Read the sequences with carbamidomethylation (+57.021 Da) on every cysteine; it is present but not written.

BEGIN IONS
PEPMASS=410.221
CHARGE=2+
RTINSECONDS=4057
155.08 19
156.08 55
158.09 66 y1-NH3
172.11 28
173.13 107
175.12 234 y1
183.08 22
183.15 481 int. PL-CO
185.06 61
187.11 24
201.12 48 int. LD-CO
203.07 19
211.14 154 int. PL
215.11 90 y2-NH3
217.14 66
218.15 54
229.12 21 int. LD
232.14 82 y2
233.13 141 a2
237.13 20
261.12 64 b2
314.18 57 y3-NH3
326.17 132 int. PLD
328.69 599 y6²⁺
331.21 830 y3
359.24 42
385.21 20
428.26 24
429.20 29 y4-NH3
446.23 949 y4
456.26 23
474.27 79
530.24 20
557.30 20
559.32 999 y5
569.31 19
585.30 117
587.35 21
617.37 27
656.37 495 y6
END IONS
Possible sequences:
* YPLDVGR [confident]
PTMs: none; Formula: C37H58N10O11; Monoisotopic mass: 818.4287 Da; Share of listed intensity explained: 86%; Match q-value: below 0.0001; Source protein: Probable aldehyde dehydrogenase (PA2378, Q9I1A1); Residues: 593-599; Residues whose order the peaks leave open: none

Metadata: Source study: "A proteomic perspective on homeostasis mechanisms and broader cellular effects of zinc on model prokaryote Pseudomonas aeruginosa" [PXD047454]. The sample originates from Pseudomonas aeruginosa PAO1. Conditions of this sample: material: cells; medium: M9 minimal medium; time: 16 h (mid-log phase). Cleavage enzyme: trypsin. Instrument: Q Exactive.